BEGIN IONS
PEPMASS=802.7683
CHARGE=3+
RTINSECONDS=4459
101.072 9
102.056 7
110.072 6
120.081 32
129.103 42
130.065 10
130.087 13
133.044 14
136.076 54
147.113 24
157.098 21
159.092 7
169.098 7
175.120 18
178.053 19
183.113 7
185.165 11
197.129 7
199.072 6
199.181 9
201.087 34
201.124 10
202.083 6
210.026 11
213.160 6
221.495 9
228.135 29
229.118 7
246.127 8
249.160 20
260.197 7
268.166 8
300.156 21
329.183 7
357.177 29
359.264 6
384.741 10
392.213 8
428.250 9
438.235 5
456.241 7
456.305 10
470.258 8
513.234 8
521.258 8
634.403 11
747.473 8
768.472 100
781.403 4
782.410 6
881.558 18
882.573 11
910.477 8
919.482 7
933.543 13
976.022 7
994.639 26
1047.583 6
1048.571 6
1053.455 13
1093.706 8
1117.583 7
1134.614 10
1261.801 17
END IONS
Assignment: GVAEVLQDGDC[+57.0215]PAVLIPSKPLAR at M+1
Conf.: moderate
Close rivals: GVAEVLQ[+0.9840]DGDC[+57.0215]PAVLIPSKPLAR [very low]
The extra dalton could be deamidation or an isotope peak.
Protein match: Choline transporter-like protein 2 (SLC44A2, Q8IWA5); Residues: 148-170; Taxon: Homo sapiens
Peak annotations for the leading candidate:
101.072 imm. Q
102.056 imm. E
129.103 a2
133.044 imm. C(cam)
157.098 b2
175.120 y1
228.135 b3
268.166 int. PAV
300.156 int. VAE
329.183 a4
357.177 b4
384.741 y7++
428.250 a5
438.235 b5-H2O
456.241 b5
470.258 int. EVLQ
768.472 y7
881.558 y8
910.477 y17-NH3++
994.639 y9
1093.706 y10
1261.801 y12

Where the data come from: In terms of species, the sample is from Homo sapiens. Sample details: material: colon tissue; method: LC-MS/MS, Q Exactive HF. The peptides result from digestion with trypsin. Fragmentation was done with HCD.